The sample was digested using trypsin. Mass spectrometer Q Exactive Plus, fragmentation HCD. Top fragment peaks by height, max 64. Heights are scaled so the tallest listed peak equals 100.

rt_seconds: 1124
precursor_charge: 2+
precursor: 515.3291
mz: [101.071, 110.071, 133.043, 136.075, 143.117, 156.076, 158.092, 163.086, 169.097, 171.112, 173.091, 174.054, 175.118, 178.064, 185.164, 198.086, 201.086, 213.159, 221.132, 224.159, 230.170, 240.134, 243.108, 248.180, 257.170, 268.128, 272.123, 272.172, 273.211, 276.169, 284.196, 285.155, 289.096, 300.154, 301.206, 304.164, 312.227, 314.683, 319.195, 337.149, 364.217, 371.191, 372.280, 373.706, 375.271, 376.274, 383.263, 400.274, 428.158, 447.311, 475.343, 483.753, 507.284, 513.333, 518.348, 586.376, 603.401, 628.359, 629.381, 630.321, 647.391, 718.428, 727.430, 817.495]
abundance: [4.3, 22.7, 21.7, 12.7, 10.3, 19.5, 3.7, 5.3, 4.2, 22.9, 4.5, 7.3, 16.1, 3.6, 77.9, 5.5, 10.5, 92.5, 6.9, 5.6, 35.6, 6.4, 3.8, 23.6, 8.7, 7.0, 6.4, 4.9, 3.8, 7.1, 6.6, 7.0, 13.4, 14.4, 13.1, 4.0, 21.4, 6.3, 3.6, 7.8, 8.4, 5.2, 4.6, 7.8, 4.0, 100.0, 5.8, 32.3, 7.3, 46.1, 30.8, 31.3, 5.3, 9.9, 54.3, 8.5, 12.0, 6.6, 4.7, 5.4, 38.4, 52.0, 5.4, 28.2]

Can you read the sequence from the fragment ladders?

A neutral mass of 1028.644 Da follows from the precursor at m/z 515.3291 with charge 2+.

y ladder (C-terminus first), start = water + proton (19.018):
y1 376.274: +357.256 = K(+229.16)
y2 447.311: +71.037 = A
y3 518.348: +71.037 = A
y4 647.391: +129.043 = E
y5 718.428: +71.037 = A
y6 817.495: +99.067 = V
Final y -> MH+: 212.16 = a gap that fits L/I + V (order open)

b series, N-terminal residue first, counted from a proton (1.007):
b2 213.159: +212.152 = a gap that fits L/I + V (order open)
b3 312.227: +99.068 = V
b4 383.263: +71.036 = A

Putting the steps together: [gap 212.152]VAEAAK[TMT6plex]. This is not a full sequence.

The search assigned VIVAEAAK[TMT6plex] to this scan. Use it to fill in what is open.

212.152 Da is VI, whose residues add up to 212.152.
Its calculated mass is 1028.643 Da, and the precursor gives 1028.644.

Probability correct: 0.99
Annotated peaks:
143.117 → int. VA-CO
171.112 → int. VA
173.091 → int. AE-CO
185.164 → a2+
201.086 → int. AE
213.159 → b2+
230.170 → tag ion
272.123 → int. AEA
284.196 → int. IVA
300.154 → int. VAE
312.227 → b3+
371.191 → int. VAEA
376.274 → y1+
383.263 → b4+
447.311 → y2+
518.348 → y3+
629.381 → y4-H2O+
647.391 → y4+
718.428 → y5+
817.495 → y6+